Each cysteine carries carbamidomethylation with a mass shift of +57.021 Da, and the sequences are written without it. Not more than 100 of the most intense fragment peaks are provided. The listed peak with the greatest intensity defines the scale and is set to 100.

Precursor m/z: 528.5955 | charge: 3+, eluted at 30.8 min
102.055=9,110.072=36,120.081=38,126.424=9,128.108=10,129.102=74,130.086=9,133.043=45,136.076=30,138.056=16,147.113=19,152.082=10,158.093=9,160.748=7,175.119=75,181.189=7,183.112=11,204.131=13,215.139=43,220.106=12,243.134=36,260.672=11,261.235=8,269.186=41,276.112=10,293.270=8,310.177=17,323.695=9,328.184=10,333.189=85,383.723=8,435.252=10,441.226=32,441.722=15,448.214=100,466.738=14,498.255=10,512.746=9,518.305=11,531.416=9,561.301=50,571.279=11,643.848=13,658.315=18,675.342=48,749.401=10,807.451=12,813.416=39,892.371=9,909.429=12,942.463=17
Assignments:
* 175.119 = y1 +R
* 333.189 = y3 +SA
* 448.214 = y4 +D
* 561.301 = y5 +L
* 675.342 = y6 +N
* 435.252 = b3 +(+42.01)-HRV
* 749.401 = b7
* 909.429 = b8 +C
* 158.093 = y1-NH3
* 658.315 = y6-NH3
* 152.082 = a1
* 110.072 = immonium H
* 133.043 = immonium C(cam)
First choice: (+42.01)-HRVIGSGCNLDSAR (medium)

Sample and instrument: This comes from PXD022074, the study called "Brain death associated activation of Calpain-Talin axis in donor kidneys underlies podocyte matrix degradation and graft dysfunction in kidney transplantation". In terms of species, the sample is from Homo sapiens. Biopsies homogenised in RIPA with inhibitors; pools of five per outcome separated by SDS-PAGE, lanes cut into horizontal slices, in-gel reduction, alkylation and trypsin digestion; nano-UHPLC-MS/MS on Q Exactive HF, label-free. Sample conditions: run type: fraction series; material: kidney cortex biopsy, pooled; fraction: gel slice 17. The peptides come from proteins digested with trypsin. Measured on Q Exactive HF.